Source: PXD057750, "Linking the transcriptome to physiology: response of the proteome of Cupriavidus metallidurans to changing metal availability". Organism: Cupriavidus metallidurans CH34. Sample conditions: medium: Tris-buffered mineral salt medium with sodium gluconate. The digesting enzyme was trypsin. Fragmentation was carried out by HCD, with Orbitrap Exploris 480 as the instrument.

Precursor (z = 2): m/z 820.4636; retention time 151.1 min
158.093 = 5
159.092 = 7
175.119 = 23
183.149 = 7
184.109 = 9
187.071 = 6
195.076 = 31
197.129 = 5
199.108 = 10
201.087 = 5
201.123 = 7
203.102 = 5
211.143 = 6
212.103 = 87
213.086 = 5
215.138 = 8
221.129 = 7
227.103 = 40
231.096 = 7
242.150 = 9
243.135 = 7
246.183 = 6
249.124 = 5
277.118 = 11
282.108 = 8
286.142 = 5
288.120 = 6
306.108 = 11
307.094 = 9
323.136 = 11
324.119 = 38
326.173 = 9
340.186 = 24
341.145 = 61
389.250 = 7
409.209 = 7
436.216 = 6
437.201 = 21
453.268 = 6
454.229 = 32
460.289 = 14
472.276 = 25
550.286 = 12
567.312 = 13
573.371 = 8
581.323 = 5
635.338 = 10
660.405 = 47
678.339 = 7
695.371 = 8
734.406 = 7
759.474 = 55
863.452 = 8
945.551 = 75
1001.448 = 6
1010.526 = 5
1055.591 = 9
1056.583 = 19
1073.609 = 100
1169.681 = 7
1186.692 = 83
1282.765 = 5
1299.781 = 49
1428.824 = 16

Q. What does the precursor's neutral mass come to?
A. 1638.913 Da [(m/z − 1.00728) × 2].

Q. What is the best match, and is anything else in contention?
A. NPELLQWVSLATLR (prob. 0.99)

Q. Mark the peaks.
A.
ion	m/z
y1-17	158.093
immonium W	159.092
y1	175.119
a2	184.109
b2-17	195.076
int TL-18	197.129
int PE-28	199.108
int SL	201.123
b2	212.103
int TL	215.138
int PE	227.103
int LQ	242.150
int EL	243.135
b3-18	323.136
b3-17	324.119
int PEL	340.186
b3	341.145
y3	389.250
b4-18	436.216
b4-17	437.201
int PELL	453.268
b4	454.229
y4	460.289
b5-17	550.286
b5	567.312
y5	573.371
y6	660.405
b6-17	678.339
b6	695.371
y7	759.474
y8	945.551
y9-18	1055.591
y9-17	1056.583
y9	1073.609
y10	1186.692
y11	1299.781
y12	1428.824
Probably mixed in: TEGVADDELAFEATFEVYPEVK, 3+, precursor 820.39. Ions: b2 231.096, y2 246.183, b3 288.120, y4 472.276, y5 635.338, y6 734.406, y7 863.452, b10 1001.448